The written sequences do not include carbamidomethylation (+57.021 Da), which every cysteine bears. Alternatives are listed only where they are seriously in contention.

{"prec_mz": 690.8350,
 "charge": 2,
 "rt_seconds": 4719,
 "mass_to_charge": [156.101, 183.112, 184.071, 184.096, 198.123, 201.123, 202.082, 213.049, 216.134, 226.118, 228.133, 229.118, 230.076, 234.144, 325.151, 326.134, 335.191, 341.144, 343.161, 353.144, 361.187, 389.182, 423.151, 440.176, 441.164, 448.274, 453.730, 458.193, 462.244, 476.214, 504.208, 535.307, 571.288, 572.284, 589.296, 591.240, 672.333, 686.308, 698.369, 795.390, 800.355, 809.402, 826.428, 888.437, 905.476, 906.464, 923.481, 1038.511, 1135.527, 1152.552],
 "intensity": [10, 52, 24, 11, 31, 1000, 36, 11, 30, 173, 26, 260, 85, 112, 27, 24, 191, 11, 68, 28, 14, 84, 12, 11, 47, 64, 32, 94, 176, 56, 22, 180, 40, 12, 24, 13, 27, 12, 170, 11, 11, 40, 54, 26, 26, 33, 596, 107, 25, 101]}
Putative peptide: DLNDPQYSITSK, 0.99
Mods: none
Explained intensity: 90%
Bond coverage: 9 of 11
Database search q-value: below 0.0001
Protein: Probable binding protein component of ABC transporter (PA5076, Q9HUA7)
Location: 139-150
Protein's organism: Pseudomonas aeruginosa
Observed mass: 1379.655 Da
Order taken from the database: D1-L2, S11-K12
Assigned peaks:
- int(PQ-CO), 198.123
- a2, 201.123
- int(ND-CO), 202.082
- y2-H2O, 216.134
- int(PQ), 226.118
- int(LN), 228.133
- b2, 229.118
- int(ND), 230.076
- y2, 234.144
- b3-H2O, 325.151
- b3-NH3, 326.134
- y3, 335.191
- int(DPQ), 341.144
- b3, 343.161
- int(PQY), 389.182
- b4-H2O, 440.176
- b4-NH3, 441.164
- y4, 448.274
- y8-NH3++, 453.730
- y8++, 462.244
- int(PQYS), 476.214
- int(DPQY), 504.208
- y5, 535.307
- int(PQYSI), 589.296
- y6, 698.369
- y7-NH3, 809.402
- y7, 826.428
- y8-H2O, 905.476
- y8, 923.481
- y9, 1038.511
- y10-NH3, 1135.527
- y10, 1152.552

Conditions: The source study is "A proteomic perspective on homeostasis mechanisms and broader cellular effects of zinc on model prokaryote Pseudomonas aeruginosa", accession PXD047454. Source organism: Pseudomonas aeruginosa PAO1. Conditions of this sample: material: cells; medium: M9 minimal medium; time: 16 h (mid-log phase). Proteins were subjected to digestion with trypsin. Spectra were acquired on Q Exactive.